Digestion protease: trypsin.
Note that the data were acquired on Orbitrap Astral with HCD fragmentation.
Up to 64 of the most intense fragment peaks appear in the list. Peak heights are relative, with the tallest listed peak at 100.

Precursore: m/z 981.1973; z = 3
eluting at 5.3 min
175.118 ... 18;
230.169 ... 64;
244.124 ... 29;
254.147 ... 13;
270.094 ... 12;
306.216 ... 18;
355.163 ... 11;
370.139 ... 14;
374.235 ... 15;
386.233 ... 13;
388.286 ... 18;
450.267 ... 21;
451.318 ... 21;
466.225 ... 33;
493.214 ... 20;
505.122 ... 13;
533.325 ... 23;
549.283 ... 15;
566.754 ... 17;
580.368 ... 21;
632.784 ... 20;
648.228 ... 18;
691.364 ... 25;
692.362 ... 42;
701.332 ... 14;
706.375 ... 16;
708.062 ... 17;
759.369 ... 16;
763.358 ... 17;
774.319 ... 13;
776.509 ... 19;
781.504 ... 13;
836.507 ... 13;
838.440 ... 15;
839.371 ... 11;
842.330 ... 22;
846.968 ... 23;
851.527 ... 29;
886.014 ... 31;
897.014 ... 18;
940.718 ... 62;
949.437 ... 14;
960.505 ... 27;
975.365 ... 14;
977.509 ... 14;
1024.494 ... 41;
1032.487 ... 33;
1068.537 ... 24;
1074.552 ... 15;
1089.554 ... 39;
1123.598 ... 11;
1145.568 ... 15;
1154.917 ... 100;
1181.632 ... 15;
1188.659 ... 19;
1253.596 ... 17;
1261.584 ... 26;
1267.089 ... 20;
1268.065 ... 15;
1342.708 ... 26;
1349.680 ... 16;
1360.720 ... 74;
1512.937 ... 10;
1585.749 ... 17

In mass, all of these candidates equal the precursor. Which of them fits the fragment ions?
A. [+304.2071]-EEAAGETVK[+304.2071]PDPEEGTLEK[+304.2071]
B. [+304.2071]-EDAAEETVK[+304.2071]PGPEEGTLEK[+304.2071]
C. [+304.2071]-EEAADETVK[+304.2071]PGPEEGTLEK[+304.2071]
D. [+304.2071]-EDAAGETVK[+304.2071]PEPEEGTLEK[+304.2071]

B, which is [+304.2071]-EDAAEETVK[+304.2071]PGPEEGTLEK[+304.2071].

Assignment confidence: 0.99
Peak annotations:
mz,ion
451.318,y1 +K[+304.2071]
580.368,y2 +E
851.527,y5 +GTL
1360.720,y10
897.014,y11(2+) +K[+304.2071]
549.283,b2 +[+304.2071]-ED
691.364,b4 +AA
949.437,b6 +EE
1074.552,b15(2+)
1181.632,b17(2+) +TL
1188.659,y8-18
1342.708,y10-18
1032.487,b7-18